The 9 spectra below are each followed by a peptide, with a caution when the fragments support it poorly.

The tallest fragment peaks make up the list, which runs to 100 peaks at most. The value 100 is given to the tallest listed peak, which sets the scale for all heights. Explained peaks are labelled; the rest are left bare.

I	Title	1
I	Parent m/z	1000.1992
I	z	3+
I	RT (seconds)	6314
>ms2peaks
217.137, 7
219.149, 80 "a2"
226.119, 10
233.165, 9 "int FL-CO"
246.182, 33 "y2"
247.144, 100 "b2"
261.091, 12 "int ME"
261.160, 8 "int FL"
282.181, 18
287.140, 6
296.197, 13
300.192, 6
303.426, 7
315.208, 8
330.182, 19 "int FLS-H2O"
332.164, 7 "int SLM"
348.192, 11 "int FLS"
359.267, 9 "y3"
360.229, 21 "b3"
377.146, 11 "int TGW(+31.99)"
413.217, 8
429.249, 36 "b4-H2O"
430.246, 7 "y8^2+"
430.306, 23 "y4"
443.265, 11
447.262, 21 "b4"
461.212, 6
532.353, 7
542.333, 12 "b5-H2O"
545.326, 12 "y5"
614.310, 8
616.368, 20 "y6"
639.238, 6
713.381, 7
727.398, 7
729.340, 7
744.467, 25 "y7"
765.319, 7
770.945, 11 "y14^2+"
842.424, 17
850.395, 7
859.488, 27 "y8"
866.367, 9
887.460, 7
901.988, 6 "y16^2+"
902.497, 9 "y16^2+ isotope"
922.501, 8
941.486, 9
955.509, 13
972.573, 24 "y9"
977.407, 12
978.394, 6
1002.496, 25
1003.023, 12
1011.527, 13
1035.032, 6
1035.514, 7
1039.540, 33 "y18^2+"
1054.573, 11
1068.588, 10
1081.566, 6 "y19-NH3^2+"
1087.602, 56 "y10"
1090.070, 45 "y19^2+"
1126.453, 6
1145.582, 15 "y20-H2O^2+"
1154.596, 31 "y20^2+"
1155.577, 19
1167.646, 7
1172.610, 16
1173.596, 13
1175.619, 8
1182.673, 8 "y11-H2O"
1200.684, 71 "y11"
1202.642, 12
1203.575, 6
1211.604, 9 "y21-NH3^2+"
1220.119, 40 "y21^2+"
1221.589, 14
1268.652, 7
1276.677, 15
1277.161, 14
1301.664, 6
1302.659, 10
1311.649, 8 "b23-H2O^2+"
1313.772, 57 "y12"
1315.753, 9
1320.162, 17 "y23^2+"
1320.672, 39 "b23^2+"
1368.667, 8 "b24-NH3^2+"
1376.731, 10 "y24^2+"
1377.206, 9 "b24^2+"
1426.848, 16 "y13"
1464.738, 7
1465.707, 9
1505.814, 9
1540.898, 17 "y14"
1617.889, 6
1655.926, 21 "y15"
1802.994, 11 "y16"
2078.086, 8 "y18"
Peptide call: VFLSLMETGW(+31.99)FDNLLLDIDKADAIVK
Conf.: fairly confident
Could also be: -

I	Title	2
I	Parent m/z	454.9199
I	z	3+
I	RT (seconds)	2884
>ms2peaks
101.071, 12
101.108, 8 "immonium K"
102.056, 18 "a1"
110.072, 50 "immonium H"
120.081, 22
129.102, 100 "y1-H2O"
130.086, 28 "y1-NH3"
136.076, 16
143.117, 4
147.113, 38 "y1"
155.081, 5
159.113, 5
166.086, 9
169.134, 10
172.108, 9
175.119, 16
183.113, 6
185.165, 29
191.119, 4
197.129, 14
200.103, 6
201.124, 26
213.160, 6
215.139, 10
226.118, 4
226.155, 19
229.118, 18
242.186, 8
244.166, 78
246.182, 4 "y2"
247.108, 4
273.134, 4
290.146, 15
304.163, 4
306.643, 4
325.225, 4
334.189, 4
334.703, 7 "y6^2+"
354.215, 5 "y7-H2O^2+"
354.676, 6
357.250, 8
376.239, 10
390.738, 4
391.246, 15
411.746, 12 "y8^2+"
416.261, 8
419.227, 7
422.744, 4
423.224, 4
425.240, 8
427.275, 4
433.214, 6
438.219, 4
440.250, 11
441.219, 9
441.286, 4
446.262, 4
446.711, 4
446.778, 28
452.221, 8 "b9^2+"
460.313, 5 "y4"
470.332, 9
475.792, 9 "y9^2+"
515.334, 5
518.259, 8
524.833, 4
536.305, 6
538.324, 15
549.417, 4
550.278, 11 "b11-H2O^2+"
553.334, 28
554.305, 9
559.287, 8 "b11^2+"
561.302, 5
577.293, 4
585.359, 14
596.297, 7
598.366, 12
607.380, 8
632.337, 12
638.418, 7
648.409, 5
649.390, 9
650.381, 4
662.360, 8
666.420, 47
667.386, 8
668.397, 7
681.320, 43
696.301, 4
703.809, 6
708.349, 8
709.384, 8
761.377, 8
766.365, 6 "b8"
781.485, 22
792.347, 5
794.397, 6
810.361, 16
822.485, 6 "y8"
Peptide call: ED(-18.01)SVKPGAHLTVK
Conf.: tentative
Could also be: EDS(-18.01)VKPGAHLTVK (doubtful); E(-18.01)DSVKPGAHLTVK (doubtful)

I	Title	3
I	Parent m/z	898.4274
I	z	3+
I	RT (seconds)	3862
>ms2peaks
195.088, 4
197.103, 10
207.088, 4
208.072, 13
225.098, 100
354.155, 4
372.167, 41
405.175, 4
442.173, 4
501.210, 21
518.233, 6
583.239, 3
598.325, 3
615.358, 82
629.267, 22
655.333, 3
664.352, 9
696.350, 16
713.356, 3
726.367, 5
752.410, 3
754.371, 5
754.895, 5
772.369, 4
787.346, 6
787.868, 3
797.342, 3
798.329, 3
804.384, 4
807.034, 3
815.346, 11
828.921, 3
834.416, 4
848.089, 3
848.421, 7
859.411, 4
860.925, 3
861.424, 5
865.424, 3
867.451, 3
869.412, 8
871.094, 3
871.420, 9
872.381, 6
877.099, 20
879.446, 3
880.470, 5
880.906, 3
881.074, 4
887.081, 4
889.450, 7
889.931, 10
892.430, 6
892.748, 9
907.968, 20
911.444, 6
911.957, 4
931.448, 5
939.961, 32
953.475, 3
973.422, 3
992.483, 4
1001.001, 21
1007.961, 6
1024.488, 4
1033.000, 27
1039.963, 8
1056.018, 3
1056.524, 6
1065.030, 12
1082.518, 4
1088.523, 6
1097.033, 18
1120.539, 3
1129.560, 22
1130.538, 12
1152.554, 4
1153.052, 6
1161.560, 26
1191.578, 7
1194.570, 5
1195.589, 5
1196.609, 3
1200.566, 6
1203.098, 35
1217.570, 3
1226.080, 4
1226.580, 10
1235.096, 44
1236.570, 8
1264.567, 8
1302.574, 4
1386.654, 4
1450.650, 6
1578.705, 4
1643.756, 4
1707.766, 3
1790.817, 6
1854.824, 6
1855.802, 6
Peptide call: not identified

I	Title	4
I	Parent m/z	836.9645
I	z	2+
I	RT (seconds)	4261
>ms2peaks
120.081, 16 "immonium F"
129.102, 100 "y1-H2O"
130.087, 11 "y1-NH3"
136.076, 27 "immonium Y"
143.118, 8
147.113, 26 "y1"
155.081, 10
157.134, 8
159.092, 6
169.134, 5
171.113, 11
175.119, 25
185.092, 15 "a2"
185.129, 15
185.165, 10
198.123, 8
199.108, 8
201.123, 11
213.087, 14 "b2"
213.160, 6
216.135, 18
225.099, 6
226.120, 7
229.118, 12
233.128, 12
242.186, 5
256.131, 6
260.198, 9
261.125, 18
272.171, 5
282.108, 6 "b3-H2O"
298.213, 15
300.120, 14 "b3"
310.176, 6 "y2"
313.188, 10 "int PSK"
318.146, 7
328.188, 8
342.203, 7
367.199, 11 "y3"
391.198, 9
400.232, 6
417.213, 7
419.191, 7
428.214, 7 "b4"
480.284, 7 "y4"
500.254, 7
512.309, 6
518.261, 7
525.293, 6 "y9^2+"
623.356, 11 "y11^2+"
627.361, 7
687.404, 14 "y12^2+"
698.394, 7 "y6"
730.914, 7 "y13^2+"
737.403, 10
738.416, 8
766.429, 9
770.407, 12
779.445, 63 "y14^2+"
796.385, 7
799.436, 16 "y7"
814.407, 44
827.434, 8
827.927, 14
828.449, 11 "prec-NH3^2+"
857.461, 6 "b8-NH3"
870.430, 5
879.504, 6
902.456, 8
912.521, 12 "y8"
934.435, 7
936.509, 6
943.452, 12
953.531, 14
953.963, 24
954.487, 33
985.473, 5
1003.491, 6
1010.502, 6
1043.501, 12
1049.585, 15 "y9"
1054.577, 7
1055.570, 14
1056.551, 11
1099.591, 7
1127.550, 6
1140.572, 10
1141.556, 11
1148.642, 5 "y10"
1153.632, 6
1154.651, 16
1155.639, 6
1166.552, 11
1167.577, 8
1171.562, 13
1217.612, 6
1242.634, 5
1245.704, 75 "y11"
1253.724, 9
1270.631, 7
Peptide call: DPSKPVHLTAFLGYK
Conf.: confident
Could also be: -

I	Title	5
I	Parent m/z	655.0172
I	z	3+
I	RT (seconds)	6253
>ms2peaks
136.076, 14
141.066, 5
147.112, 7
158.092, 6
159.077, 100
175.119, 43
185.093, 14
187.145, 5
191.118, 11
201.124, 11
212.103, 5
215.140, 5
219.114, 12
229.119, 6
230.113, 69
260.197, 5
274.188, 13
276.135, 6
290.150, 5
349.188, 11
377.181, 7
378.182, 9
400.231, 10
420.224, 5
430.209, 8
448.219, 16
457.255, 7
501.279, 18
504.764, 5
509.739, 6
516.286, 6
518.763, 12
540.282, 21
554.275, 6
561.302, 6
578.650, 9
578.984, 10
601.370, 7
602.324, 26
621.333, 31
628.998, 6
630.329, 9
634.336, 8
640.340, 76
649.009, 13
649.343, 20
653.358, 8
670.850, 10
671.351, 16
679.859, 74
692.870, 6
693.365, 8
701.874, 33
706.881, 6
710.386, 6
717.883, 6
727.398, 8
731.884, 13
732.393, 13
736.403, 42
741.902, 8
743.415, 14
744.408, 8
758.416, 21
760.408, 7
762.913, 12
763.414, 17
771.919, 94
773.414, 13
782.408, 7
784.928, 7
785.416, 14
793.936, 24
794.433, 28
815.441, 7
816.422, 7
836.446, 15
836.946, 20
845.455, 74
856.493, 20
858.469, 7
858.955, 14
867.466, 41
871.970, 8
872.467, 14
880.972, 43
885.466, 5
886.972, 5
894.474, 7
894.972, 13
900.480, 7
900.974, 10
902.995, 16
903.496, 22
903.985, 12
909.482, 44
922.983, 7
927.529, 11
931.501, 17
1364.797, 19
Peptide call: no peptide assigned

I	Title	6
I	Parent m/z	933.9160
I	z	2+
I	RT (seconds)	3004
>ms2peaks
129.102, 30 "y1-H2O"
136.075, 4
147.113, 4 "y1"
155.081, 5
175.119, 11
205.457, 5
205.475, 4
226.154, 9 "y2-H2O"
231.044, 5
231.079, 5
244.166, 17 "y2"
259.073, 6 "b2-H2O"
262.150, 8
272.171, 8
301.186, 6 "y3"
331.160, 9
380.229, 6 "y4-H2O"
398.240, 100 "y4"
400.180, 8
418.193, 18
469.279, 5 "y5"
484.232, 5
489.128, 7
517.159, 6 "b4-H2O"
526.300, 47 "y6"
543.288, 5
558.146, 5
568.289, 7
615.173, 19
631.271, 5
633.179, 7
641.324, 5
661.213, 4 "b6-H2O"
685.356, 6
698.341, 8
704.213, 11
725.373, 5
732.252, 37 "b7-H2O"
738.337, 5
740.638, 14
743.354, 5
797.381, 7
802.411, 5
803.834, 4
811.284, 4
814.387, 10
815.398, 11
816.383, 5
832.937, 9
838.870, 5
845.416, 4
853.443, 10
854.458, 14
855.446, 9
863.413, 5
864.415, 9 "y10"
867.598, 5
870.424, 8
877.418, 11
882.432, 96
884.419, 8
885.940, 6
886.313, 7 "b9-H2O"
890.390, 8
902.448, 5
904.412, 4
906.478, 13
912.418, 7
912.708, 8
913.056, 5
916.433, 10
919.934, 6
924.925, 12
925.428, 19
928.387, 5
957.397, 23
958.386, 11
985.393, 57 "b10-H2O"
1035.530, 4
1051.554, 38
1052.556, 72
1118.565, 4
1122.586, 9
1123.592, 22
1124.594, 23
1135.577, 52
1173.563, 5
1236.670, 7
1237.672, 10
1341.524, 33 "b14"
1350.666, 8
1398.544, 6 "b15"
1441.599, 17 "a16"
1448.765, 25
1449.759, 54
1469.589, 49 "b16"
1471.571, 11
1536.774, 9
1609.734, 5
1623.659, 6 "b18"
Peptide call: M(+15.99)EEESGAPGVPSGN(-17.03)GAPGPK
Conf.: doubtful
Could also be: -

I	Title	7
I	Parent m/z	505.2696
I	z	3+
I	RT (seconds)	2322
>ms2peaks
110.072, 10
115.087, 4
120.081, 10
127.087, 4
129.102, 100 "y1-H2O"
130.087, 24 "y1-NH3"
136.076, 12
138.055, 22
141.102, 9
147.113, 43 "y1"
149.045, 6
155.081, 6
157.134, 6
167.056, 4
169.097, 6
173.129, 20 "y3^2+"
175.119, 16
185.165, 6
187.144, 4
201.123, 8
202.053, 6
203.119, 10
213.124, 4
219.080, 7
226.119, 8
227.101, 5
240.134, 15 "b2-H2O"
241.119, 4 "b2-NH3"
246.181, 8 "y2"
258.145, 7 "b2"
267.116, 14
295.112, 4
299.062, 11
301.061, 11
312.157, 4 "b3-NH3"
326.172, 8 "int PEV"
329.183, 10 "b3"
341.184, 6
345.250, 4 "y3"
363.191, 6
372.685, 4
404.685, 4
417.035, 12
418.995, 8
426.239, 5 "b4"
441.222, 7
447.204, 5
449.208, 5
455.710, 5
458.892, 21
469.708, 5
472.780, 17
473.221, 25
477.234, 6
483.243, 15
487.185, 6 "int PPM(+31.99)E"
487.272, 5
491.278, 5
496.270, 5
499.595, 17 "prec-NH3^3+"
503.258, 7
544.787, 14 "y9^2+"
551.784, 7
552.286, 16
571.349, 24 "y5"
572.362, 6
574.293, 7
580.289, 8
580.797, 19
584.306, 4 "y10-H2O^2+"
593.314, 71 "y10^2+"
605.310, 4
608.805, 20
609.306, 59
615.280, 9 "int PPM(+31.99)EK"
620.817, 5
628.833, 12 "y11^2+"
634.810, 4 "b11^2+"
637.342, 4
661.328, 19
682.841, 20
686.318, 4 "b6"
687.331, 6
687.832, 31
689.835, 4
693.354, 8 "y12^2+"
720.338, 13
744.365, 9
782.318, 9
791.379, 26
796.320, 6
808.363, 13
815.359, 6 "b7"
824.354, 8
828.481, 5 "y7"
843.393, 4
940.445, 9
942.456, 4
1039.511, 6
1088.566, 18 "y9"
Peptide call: KEAPPM(+31.99)EKPEVVK
Conf.: fairly confident
Could also be: -

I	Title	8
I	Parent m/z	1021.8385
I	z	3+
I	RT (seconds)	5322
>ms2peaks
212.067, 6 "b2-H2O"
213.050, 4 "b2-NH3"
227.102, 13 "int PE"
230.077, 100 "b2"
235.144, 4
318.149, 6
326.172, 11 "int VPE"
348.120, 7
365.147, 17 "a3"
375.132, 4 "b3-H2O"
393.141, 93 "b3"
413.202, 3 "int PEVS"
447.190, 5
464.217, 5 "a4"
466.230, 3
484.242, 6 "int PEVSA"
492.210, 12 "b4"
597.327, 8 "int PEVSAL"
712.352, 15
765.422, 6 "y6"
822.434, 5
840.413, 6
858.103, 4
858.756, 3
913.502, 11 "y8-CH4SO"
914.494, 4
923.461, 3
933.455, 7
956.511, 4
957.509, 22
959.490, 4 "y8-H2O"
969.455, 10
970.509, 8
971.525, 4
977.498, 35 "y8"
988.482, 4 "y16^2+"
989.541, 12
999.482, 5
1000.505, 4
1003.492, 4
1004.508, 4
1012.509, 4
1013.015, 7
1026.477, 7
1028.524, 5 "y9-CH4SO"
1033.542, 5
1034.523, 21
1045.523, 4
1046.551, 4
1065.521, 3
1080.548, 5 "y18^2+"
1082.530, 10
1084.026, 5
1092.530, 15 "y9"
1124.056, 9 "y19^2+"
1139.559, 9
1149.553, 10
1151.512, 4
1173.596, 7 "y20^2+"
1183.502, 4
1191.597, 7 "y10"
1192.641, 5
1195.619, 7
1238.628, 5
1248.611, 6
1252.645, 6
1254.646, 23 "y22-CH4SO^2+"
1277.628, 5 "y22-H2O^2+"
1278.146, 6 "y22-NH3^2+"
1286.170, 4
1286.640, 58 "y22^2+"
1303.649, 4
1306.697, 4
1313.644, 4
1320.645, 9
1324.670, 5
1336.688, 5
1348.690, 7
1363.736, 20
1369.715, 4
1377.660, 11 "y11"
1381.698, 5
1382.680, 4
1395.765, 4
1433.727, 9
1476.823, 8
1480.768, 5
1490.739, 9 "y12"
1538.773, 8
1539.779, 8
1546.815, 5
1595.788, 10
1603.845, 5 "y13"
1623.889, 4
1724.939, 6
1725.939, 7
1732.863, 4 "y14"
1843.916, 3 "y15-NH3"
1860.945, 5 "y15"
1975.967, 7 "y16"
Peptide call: DNYVPEVSALDQEIIE(+57.02)VDPDTKEM(+15.99)LK
Conf.: doubtful
Could also be: DNYVPEVSALDQE(+57.02)IIEVDPDTKEM(+15.99)LK (doubtful)

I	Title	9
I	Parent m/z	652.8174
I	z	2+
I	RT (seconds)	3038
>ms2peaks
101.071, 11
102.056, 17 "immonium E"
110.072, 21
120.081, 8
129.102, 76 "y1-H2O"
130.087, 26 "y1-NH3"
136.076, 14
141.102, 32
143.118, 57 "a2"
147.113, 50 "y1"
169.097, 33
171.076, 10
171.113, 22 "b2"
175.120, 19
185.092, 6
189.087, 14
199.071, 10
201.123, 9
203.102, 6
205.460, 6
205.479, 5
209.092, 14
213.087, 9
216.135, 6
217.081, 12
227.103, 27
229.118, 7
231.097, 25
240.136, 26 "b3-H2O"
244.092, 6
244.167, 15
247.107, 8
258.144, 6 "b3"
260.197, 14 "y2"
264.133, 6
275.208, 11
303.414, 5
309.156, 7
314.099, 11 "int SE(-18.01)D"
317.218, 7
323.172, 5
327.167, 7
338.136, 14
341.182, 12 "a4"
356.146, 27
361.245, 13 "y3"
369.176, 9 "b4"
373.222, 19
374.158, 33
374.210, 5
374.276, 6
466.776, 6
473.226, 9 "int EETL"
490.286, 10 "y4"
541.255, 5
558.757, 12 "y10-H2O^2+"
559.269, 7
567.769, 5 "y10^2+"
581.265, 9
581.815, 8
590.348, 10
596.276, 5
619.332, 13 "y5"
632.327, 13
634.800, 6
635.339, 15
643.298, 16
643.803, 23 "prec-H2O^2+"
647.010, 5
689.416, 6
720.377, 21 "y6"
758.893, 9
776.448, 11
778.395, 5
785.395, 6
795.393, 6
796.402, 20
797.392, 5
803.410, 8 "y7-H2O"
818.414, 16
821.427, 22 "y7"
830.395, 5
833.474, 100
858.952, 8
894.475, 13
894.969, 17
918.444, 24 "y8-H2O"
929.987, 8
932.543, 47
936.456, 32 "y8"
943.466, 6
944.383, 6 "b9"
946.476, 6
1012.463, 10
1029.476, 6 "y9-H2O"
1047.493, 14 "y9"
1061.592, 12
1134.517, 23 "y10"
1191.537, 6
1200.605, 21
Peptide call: GLSE(-18.01)DTTEETLK
Conf.: tentative
Could also be: GLSED(-18.01)TTEETLK (tentative)

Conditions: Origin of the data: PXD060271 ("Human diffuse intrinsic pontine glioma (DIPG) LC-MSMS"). In terms of species, the sample is from Homo sapiens. Whole cell lysates pulled down with anti-Flag affinity gel; eluates run on SDS-PAGE, Coomassie-stained, all bands excised and in-gel digested; LC-MS/MS on Q Exactive HF; proteins searched against human UniProt at 1% FDR. Protein cleavage by trypsin. Data were collected with HCD fragmentation on Q Exactive HF.